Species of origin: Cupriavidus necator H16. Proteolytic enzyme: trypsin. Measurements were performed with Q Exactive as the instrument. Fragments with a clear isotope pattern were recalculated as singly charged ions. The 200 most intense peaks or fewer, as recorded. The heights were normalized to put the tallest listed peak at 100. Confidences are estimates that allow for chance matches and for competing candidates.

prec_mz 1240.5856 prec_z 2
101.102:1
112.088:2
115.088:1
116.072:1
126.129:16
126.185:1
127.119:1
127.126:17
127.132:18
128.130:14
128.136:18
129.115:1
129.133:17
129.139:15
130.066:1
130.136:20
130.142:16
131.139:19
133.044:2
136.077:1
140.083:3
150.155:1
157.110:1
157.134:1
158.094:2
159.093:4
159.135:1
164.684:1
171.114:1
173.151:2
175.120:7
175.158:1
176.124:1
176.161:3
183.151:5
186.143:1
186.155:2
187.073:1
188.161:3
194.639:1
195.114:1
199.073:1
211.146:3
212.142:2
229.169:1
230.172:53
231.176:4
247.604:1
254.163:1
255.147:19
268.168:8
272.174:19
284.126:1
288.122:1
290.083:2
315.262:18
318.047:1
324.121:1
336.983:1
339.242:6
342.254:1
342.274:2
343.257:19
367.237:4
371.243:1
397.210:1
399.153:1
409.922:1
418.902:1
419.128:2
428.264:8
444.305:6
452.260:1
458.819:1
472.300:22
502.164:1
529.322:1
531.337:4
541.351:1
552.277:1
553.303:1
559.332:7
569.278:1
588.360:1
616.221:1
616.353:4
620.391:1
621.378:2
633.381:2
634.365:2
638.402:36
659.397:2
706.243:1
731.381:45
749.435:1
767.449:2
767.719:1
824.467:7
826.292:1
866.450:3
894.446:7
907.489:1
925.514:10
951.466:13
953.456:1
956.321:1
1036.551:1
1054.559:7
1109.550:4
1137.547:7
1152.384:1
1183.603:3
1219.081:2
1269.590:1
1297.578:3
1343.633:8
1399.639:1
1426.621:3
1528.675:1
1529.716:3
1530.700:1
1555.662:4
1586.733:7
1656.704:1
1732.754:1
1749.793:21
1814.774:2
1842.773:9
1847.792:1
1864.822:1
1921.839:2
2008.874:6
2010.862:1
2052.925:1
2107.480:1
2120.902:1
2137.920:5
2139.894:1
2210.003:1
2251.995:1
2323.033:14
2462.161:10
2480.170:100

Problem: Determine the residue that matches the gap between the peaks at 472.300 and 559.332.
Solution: The interval measures 87.032 and matches serine (S), residue mass 87.032.

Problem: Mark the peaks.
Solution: 175.120 (y(1) +R), 272.174 (y(2) +P), 371.243 (y(3) +V), 428.264 (y(4) +G), 541.351 (y(5) +I), 638.402 (y(6) +P), 767.449 (y(7) +E), 824.467 (y(8) +G), 925.514 (y(9) +T), 1054.559 (y(10) +E), 1183.603 (y(11) +E), 1343.633 (y(12) +C[Carbamidomethyl]), 1529.716 (y(13) +W), 1586.733 (y(14) +G), 1749.793 (y(15) +Y), 1864.822 (y(16) +D), 1921.839 (y(17) +G), 2008.874 (y(18) +S), 2137.920 (y(19) +E), 343.257 (b(1) +[TMT6plex]-I), 472.300 (b(2) +E), 559.332 (b(3) +S), 616.353 (b(4) +G), 731.381 (b(5) +D), 894.446 (b(6) +Y), 951.466 (b(7) +G), 1137.547 (b(8) +W), 1297.578 (b(9) +C[Carbamidomethyl]), 1426.621 (b(10) +E), 1555.662 (b(11) +E), 1656.704 (b(12) +T), 1842.773 (b(14) +GE), 2052.925 (b(16) +PI), 157.110 (y(1)-18), 158.094 (y(1)-17), 254.163 (y(2)-18), 255.147 (y(2)-17), 621.378 (y(6)-17), 749.435 (y(7)-18), 1036.551 (y(10)-18), 1847.792 (y(16)-17), 2120.902 (y(19)-17), 315.262 (a(1)), 444.305 (a(2)), 531.337 (a(3)), 588.360 (a(4)), 866.450 (a(6)), 1109.550 (a(8)), 1269.590 (a(9)), 1814.774 (a(14)), 2480.170 (prec), 171.114 (int IG), 183.151 (int PI-28), 187.073 (int GE), 211.146 (int PI), 268.168 (int PIG), 284.126 (int GEP), 288.122 (int ETG), 290.083 (int C[Carbamidomethyl]E), 367.237 (int PIGV), 397.210 (int GEPI), 419.128 (int C[Carbamidomethyl]EE), 112.088 (R-17 immonium), 129.115 (R immonium), 133.044 (C(cam) immonium), 136.077 (Y immonium), 159.093 (W immonium), 230.172 (intact tag), 126.129 (tag reporter), 127.119 (tag reporter), 127.126 (tag reporter), 127.132 (tag reporter), 128.130 (tag reporter), 128.136 (tag reporter), 129.133 (tag reporter), 129.139 (tag reporter), 130.136 (tag reporter), 130.142 (tag reporter), 131.139 (tag reporter), 176.124 (y(1) isotope), 231.176 (intact tag isotope)

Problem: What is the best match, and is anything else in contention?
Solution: [TMT6plex]-IESGDYGWC[Carbamidomethyl]EETGEPIGVPR
Confidence: 0.99

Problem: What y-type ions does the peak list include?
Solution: y1, y2, y3, y4, y5, y6, y7, y8, y9, y10, y11, y12, y13, y14, y15, y16, y17, y18 and y19.